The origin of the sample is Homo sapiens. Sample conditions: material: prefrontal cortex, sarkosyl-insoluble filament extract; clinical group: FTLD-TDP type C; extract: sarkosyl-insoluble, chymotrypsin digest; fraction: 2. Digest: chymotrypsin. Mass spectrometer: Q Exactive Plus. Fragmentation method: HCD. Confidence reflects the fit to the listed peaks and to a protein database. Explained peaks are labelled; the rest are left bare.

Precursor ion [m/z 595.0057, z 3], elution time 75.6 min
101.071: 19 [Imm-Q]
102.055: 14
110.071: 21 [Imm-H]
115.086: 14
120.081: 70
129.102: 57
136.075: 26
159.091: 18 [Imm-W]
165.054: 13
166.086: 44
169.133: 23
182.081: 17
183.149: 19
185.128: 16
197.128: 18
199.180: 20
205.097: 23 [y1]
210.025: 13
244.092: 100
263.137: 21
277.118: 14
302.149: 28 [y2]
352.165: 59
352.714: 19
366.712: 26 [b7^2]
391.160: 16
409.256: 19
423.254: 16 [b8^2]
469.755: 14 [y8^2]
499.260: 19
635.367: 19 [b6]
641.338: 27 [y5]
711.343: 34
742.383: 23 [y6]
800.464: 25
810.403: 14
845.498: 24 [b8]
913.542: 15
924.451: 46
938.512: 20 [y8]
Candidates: {"AKQHGIPIPVTPKNPW": "fairly confident, 90%"}
Elemental formula: C84H131N23O20
Error: +0.7 ppm
Matched intensity: 27%
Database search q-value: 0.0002
Taxon: Homo sapiens
Measured neutral mass: 1781.995 Da